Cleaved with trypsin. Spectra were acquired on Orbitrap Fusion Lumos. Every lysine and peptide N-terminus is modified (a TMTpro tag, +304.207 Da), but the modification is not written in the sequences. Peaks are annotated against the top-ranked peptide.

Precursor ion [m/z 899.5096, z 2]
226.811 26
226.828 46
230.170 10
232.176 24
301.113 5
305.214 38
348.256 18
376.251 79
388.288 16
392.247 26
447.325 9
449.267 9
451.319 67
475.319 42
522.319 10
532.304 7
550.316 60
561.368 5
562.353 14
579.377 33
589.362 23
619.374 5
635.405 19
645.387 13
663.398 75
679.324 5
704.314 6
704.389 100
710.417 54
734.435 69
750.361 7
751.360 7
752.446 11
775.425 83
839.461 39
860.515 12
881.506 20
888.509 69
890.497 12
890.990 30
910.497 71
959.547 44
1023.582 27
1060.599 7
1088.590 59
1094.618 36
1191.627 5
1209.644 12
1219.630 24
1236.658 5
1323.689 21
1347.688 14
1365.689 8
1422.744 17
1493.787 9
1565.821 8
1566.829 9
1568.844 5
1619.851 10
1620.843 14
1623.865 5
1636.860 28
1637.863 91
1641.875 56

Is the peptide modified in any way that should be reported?
Negative.

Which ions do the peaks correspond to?
b4 704.389 | b5 775.425 | b1 376.251 | y5 910.497 | b6 888.509 | y1 451.319 | b8 1088.590 | y3 710.417 | b7 959.547 | b2 475.319 | y4 839.461 | cleaved tag 305.214 | y7 1094.618 | y2 579.377 | precursor-NH3(2+) 890.990 | y6 1023.582 | b9 1219.630 | b3 589.362 | y9 1323.689 | a1 348.256 | y10 1422.744 | b10 1347.688 | y2-NH3 562.353 | a6 860.515 | precursor-H2O(2+) 890.497 | y8 1209.644 | a2 447.325 | a8 1060.599 | y8-H2O 1191.627 | a3 561.368 | internal NDA 301.113

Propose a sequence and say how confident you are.
AVNDAIAEMQK (90%)

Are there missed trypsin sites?
There are none.

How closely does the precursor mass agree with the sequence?
m/z (calc) = 899.5049; error = +5.3 ppm.

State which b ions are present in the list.
b1, b2, b3, b4, b5, b6, b7, b8, b9 and b10.